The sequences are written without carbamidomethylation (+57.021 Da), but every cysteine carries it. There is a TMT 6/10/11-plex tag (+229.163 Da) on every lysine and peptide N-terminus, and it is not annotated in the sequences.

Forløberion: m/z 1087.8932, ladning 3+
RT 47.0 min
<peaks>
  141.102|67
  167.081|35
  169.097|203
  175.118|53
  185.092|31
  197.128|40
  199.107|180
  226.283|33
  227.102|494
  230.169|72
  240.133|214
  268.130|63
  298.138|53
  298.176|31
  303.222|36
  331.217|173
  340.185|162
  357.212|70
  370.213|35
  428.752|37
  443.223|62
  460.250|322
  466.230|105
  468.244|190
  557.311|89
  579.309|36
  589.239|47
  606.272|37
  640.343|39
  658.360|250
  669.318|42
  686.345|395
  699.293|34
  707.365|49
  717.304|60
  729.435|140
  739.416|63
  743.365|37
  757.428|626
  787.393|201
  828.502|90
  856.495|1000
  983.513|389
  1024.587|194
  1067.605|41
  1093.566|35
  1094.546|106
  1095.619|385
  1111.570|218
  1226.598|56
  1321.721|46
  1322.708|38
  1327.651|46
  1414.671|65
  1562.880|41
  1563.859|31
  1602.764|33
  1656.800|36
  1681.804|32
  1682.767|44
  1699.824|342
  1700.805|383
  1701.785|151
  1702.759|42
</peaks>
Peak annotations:
internal PA-CO 141.10
internal PS-H2O 167.08
internal PA 169.10
y1 175.12
internal PS 185.09
internal VP 197.13
internal TP 199.11
internal PE 227.10
tag ion 230.17
internal PAA 240.13
internal APE 298.14
internal PVT 298.18
a1 303.22
b1 331.22
internal PEL 340.19
y4-NH3 443.22
y4 460.25
internal PAAPE 466.23
internal PELQ 468.24
b3 557.31
internal PAAPEL 579.31
b4-H2O 640.34
b4 658.36
y6-NH3 669.32
y6 686.35
a5 729.44
b5-H2O 739.42
b5 757.43
y7 787.39
a6 828.50
b6 856.50
y9 983.51
b8 1024.59
y10-H2O 1093.57
y10-NH3 1094.55
b9 1095.62
y10 1111.57
y11 1226.60
b11 1321.72
y12 1327.65
y13 1414.67
y15 1602.76
y16-H2O 1681.80
y16 1699.82
Best hit: TPETVVPAAPELQPSTSTDQPVTPEPTSR - 0.99
Mods: only the fixed ones | Theoretical neutral mass: 3260.6615 Da | Error: -1.1 ppm | Matched intensity: 85% | Bond coverage: 19 of 28 | Organism: Homo sapiens | Observed mass: 3260.658 Da

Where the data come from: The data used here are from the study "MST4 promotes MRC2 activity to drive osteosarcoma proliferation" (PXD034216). The material is from Homo sapiens. Experimental condition: strain: SaOS-2; material: osteosarcoma cells; tmt mix: MST4 overexpression and empty vector control, three replicates each. The digesting enzyme was trypsin. Measured on Orbitrap Fusion (HCD).